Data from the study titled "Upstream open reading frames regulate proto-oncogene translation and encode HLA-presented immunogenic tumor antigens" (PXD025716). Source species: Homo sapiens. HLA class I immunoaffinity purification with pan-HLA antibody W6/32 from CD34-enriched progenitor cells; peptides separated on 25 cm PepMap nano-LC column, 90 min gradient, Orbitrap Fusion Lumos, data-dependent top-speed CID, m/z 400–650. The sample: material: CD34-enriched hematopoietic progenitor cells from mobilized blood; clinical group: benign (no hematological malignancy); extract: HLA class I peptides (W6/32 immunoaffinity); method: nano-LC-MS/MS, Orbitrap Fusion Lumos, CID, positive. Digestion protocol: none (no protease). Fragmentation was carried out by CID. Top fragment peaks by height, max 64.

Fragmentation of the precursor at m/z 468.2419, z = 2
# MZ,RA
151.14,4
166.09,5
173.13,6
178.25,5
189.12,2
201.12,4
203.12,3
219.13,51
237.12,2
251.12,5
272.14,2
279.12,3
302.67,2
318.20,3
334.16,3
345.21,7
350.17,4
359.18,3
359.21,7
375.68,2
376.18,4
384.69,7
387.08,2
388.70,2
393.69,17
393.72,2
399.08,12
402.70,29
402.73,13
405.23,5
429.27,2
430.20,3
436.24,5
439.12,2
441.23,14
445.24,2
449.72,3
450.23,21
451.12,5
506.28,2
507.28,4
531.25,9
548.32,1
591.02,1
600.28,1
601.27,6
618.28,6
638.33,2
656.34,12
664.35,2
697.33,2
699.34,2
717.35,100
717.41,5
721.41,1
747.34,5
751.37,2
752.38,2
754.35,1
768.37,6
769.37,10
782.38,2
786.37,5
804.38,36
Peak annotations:
mz,ion
219.13,y2
318.20,y3
405.23,y4
506.28,y5
664.35,y7
272.14,b2
430.20,b4
531.25,b5
618.28,b6
717.35,b7
359.18,b7++
804.38,b8
402.70,b8++
201.12,y2-H2O
600.28,b6-H2O
699.34,b7-H2O
350.17,b7-H2O++
786.37,b8-H2O
393.69,b8-H2O++
Shortlist: {"DRSATSVSL": "firm"}
Elemental formula: C37H66N12O16 | Calculated monoisotopic mass: 934.4720 Da | Mass error: -2.9 ppm | Intensity explained: 57% | Bond coverage: 6 of 8 | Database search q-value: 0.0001 | Organism: Homo sapiens | Residues whose order the peaks leave open: D1-R2, S3-A4